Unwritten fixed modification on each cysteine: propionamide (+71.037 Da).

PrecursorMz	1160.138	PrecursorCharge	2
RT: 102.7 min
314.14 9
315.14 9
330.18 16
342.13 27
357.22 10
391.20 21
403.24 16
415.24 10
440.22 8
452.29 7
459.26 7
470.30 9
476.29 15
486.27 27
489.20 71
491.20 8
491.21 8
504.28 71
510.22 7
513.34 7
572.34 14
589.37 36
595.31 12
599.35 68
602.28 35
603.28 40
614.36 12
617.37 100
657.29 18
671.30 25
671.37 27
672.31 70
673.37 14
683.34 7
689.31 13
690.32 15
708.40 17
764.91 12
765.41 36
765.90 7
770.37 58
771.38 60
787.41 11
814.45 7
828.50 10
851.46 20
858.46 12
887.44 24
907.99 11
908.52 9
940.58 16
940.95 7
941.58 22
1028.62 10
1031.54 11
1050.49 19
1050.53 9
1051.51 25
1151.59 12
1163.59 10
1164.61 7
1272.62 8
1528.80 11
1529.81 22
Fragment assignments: {"y6+": 614.36, "y7+": 671.37, "y9+": 887.44, "y10+": 1050.53, "y11+": 1163.59, "y16++": 851.46, "y17++": 907.99, "b4+": 391.20, "b5+": 504.28, "b6+": 617.37, "b9+": 940.58, "b5-H2O+": 486.27, "b6-H2O+": 599.35, "a5+": 476.29, "a6+": 589.37, "int. AAFL": 403.24, "b9+ isotope": 941.58}
Proposed peptide: TAAFLLPILSQIYTDGPGEALK selected as M+1
Est. probability: 0.90
Not ruled out: n/a
Mods: none
Formula: C108H172N24O32
Monoisotopic mass: 2317.2569 Da
Bond coverage: 9 of 21
Protein: ATP-dependent RNA helicase DDX3Y (DDX3Y, O15523)
Location: 229-250
Precursor neutral mass: 2318.261 Da (M+1 peak)
Order not shown by the fragments: T1-F4, P7-L9, S10-Q11, T14-D15, P17-K22

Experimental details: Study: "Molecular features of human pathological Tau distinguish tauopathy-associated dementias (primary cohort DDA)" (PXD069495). Source organism: Homo sapiens. Sample details: material: cerebral cortex; clinical group: chronic traumatic encephalopathy; extract: sarkosyl-insoluble fraction. Digested with trypsin. What were the spectra measured on? timsTOF Pro.